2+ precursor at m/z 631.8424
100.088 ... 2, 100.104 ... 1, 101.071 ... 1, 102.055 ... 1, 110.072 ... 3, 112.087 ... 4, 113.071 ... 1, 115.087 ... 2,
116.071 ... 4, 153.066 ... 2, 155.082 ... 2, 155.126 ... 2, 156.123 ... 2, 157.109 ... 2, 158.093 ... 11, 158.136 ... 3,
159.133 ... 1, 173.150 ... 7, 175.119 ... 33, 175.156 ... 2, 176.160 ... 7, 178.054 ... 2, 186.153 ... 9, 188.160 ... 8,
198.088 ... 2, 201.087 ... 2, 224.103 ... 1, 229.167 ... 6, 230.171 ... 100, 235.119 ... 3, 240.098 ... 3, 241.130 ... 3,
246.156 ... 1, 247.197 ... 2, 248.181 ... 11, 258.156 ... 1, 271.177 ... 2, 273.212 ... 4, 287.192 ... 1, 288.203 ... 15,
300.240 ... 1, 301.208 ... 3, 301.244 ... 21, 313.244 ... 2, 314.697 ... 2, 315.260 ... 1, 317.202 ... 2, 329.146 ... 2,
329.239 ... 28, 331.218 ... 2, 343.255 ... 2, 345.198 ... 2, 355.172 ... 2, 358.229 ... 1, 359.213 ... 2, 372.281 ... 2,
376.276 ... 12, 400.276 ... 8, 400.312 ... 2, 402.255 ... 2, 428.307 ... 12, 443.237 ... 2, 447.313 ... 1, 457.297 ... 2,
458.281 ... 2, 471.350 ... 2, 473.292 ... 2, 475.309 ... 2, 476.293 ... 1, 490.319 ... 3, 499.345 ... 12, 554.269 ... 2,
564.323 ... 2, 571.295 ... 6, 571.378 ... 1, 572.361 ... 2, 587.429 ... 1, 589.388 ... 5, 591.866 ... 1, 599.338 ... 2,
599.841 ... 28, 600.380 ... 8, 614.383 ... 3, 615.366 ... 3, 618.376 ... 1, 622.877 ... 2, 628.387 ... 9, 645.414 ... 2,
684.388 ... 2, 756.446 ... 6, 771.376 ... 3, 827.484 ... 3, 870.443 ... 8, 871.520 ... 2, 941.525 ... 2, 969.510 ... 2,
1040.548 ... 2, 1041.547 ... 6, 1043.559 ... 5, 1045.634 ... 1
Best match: [TMT6plex]-VVAEQANM[Oxidation]R
Conf.: 99%
Mods: a TMT 6/10/11-plex tag on the N-terminus and oxidation on M8
Chemical formula: C49[13C]4H92N15[15N]O17S
Calculated monoisotopic mass: 1261.6652 Da
Precursor mass error: +4.0 ppm
Matched intensity: 56%
Bond coverage: 8 of 8
Taxon: Emiliania huxleyi
Measured neutral mass: 1261.670 Da
Order not fixed by the main ion series: none
Matched peaks: {"y1": 175.119, "b1": 329.239, "b2": 428.307, "b3": 499.345, "b4": 628.387, "b5": 756.446, "b6": 827.484, "b7": 941.525, "y1-H2O": 157.109, "y1-NH3": 158.093, "y2-CH4SO": 258.156, "y4-CH4SO": 443.237, "y5-CH4SO": 571.295, "y7-CH4SO": 771.376, "y8-CH4SO": 870.443, "a1": 301.244, "a2": 400.312, "a3": 471.350, "p-CH4SO++": 599.841, "int. AEQ": 329.146, "imm. Q": 101.071, "imm. E": 102.055, "imm. R-NH3": 112.087, "cleaved tag": 230.171}

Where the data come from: The origin of the sample is Emiliania huxleyi. Cells sonicated in SDS buffer, FASP/on-filter tryptic digest, TMT labelling, C18 desalting; nanoLC (EASY-nLC 1000, C18, 4 h gradient) on Q Exactive HF. Digested with trypsin. Acquired on Q Exactive HF with HCD.